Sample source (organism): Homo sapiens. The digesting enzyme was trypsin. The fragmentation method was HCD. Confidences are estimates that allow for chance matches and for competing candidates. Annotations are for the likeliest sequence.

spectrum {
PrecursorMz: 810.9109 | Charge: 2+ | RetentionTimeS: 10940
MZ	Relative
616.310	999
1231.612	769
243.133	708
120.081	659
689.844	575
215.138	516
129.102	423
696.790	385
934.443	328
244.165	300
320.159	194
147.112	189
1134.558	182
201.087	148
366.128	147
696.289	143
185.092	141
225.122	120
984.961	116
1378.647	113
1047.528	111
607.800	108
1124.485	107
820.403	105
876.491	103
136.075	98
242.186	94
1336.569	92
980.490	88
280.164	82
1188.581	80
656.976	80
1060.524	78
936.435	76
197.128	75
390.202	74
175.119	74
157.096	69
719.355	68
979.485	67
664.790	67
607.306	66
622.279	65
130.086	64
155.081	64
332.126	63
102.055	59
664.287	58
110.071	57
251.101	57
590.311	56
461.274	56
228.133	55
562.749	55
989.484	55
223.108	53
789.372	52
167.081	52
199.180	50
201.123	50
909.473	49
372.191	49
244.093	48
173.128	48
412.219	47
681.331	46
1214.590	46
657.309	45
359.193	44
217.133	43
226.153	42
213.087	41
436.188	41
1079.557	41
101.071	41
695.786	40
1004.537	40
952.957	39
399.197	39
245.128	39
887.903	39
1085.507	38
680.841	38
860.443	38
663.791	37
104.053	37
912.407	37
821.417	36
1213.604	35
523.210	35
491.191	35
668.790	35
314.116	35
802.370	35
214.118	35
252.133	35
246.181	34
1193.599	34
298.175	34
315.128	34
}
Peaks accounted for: y1 +K 147.112, y2 +V 246.181, y4 +TN 461.274, y5 +E 590.311, y6 +E 719.355, y7 +T 820.403, y8 +N 934.443, y9 +I 1047.528, y10 +S 1134.558, y11 +P 1231.612, y11++ 616.310, y12++ +F 689.844, b2 +EI 243.133, b3 +F 390.202, y1-H2O 129.102, y1-NH3 130.086, y11-H2O 1213.604, y11-NH3 1214.590, y11-H2O++ 607.306, y11-NH3++ 607.800, y12-H2O++ 680.841, y12-NH3++ 681.331, b2-H2O 225.122, b3-H2O 372.191, a1 102.055, a2 215.138, internal PS-CO 157.096, internal PS-H2O 167.081, internal SI-CO 173.128, internal PS 185.092, internal SI 201.123, internal NV 214.118, internal FP-CO 217.133, internal IN 228.133, internal FP 245.128, internal PSI-H2O 280.164, internal PSI 298.175, internal PSIN 412.219, Imm-F 120.081
Assignment: EIFPSINTEETNVK 99%
Matched intensity: 62%
Backbone bonds with an ion: 11 of 13
Taxon: Homo sapiens
Precursor neutral mass: 1619.807 Da
Order not shown by the fragments: E1-I2, T11-N12
Further peaks fit a co-eluting peptide: EAMVQAEEAAAEITR/2 at m/z 809.89, with y1 175.119, b2 201.087, b3 332.126, y8 860.443, y9 989.484, y10 1060.524, y11 1188.581